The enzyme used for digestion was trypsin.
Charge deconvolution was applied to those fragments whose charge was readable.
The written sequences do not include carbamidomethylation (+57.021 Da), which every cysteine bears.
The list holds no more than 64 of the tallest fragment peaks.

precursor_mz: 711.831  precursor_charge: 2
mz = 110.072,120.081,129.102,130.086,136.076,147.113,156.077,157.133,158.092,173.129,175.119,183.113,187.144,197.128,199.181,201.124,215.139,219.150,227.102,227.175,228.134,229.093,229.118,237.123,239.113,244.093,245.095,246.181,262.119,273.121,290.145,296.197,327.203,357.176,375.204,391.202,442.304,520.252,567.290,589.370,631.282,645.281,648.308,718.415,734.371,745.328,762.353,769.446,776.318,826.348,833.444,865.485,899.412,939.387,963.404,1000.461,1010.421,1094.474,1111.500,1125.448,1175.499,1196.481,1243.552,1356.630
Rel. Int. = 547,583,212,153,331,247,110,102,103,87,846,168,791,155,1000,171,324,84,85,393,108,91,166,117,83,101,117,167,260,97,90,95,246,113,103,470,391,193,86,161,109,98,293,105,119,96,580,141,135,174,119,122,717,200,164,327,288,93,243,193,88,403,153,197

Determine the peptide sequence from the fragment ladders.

The precursor, m/z 711.831 with charge state 2+, has neutral mass 1421.647 Da.

y ladder from the C-terminus, baseline water + proton = 19.018:
y1 175.119: +156.101 = R
y? 645.281: +470.162 = residues left unassigned
y? 776.318: +131.037 = M
y? 939.387: +163.069 = Y
y? 1010.421: +71.034 = A
y? 1125.448: +115.027 = D
y? 1196.481: +71.033 = A
Going from the last y ion to the whole peptide (MH+): 226.17 = tentatively L/I + L/I

The steps fix [226.17]ADAYM[470.162]R, where a mass stands for residues that they leave open.

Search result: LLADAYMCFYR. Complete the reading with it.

- LL: calculated 226.168, observed 226.17
- C(cam)FY: calculated 470.162, observed 470.162
The whole peptide comes to 1421.647 Da, against 1421.647 measured.

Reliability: confident, 99%
Peak assignments: a2 (199.181), y1 (175.119), imm F (120.081), y9 (1196.481), b2 (227.175), imm Y (136.076), y7 (1010.421), y6 (939.387), y8 (1125.448), y5 (776.318), y1-NH3 (158.092), y4 (645.281)